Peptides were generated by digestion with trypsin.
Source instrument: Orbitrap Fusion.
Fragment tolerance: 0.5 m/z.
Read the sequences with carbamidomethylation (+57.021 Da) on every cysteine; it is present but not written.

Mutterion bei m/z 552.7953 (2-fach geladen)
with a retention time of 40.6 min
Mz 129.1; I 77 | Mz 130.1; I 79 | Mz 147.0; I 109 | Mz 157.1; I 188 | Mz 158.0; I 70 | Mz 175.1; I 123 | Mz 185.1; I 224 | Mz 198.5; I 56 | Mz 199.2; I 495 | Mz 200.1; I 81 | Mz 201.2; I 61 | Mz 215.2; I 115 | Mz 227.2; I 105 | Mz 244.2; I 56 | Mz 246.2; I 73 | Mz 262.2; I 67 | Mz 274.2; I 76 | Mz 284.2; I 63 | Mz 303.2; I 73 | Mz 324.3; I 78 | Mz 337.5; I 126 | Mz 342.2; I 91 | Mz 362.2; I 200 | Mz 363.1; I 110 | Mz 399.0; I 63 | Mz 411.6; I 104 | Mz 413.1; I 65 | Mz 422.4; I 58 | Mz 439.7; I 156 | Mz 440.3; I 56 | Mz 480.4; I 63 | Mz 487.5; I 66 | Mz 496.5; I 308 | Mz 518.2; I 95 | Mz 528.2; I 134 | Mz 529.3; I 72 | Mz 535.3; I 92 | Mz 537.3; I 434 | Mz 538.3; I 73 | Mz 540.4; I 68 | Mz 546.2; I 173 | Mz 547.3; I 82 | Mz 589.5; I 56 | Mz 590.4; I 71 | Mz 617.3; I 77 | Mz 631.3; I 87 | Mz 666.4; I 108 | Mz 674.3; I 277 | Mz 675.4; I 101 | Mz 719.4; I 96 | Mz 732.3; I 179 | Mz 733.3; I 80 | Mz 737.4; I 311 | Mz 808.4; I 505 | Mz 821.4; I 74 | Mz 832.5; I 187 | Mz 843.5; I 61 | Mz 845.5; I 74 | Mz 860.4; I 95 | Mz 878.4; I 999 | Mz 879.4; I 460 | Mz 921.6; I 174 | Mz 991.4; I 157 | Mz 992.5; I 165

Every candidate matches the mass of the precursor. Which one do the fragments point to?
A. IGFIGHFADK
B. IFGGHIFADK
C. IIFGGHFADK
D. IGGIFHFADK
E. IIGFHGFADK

IIGFHGFADK, listed as E.

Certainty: confident
Peak assignments:
147.0	y1
262.2	y2
480.4	y4
537.3	y5
674.3	y6
821.4	y7
878.4	y8
439.7	y8++
991.4	y9
496.5	y9++
227.2	b2
284.2	b3
843.5	b8
129.1	y1-H2O
130.1	y1-NH3
860.4	y8-H2O
199.2	a2
540.4	a5
538.3	y5 isotope
675.4	y6 isotope
879.4	y8 isotope